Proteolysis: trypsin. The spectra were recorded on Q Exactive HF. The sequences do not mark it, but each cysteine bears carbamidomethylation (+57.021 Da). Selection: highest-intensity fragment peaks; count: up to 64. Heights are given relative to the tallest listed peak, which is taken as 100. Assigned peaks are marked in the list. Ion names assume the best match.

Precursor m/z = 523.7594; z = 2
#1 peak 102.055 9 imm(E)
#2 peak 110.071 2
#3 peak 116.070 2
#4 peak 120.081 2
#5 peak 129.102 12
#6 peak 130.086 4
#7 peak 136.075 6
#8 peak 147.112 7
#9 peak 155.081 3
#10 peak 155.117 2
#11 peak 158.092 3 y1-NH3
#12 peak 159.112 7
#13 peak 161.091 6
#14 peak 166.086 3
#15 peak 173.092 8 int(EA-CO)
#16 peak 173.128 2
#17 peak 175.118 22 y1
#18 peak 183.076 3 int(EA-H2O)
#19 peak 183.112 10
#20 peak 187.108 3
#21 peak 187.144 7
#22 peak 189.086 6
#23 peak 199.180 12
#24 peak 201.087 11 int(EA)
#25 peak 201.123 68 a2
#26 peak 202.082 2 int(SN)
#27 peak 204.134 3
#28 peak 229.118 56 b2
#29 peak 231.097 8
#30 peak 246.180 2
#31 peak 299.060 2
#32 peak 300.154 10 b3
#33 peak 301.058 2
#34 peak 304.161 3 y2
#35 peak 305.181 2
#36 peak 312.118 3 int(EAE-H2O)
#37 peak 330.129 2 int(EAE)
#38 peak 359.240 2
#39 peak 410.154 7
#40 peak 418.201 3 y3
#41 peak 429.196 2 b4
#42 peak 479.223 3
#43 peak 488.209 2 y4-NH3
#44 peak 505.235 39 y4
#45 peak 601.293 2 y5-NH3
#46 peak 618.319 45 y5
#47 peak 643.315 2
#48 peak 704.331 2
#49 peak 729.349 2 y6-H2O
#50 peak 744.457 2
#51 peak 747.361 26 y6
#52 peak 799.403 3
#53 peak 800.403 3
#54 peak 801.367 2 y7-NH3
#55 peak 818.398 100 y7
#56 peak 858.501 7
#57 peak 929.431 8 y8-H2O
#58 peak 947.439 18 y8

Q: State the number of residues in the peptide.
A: Its length is 9 residues.

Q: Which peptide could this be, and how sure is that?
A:
1. VEAELSNER, 0.99

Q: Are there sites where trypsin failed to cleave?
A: Missed sites: 0.

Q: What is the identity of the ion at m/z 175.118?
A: The signal at m/z 175.118 is annotated y1: the last residue (R), charge 1+.

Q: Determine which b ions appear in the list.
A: b2, b3 and b4.

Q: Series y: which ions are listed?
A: y1, y2, y3, y4, y5, y6, y7 and y8.